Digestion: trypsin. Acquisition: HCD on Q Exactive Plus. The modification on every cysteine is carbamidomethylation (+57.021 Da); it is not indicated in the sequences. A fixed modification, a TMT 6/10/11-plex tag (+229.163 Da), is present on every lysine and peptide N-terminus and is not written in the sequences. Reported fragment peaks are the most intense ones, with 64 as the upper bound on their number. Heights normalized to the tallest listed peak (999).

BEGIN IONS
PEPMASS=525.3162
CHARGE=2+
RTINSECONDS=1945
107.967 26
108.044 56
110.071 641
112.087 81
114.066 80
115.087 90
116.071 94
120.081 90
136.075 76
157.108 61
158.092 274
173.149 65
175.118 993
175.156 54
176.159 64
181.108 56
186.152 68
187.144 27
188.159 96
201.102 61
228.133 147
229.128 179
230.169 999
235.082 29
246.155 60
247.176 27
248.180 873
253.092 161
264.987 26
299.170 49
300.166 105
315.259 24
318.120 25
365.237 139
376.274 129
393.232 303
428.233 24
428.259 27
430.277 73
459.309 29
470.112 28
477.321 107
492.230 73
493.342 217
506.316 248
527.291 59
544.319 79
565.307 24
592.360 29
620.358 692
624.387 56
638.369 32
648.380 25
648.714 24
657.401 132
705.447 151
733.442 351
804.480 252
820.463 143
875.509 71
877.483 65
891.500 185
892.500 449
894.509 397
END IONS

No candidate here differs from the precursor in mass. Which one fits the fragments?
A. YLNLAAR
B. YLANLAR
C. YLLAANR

Candidate A: YLNLAAR.

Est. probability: 99%
Annotated peaks:
mz,ion
175.118,y1 +R
246.155,y2 +A
430.277,y4 +LA
544.319,y5 +N
657.401,y6 +L
393.232,b1 +Y
506.316,b2 +L
620.358,b3 +N
733.442,b4 +L
804.480,b5 +A
875.509,b6 +A
157.108,y1-H2O
158.092,y1-NH3
229.128,y2-NH3
300.166,y3-NH3
527.291,y5-NH3
365.237,a1
592.360,a3
705.447,a4
299.170,int NLA
112.087,Imm-R-NH3
136.075,Imm-Y
230.169,cleaved tag